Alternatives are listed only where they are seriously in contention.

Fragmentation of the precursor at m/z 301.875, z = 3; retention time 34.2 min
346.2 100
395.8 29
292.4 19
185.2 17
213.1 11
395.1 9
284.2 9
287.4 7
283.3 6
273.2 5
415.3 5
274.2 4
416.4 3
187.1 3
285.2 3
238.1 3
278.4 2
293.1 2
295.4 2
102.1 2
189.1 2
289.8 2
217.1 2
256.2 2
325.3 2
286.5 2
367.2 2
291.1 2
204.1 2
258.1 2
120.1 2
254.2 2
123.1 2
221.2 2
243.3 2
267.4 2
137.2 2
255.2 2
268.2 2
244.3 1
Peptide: no confident match
Measured neutral mass: 902.603 Da

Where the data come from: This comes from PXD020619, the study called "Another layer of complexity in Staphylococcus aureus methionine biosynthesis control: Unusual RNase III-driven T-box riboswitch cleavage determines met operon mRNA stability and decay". The sample was sourced from Staphylococcus aureus subsp. aureus str. Newman. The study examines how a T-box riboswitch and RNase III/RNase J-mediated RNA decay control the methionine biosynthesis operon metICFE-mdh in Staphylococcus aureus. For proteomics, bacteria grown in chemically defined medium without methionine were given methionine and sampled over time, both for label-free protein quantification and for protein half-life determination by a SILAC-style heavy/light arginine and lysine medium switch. The proteins underwent trypsin digestion. The experiment used CID for fragmentation. Low-resolution MS/MS; allow 0.5 m/z on fragment masses.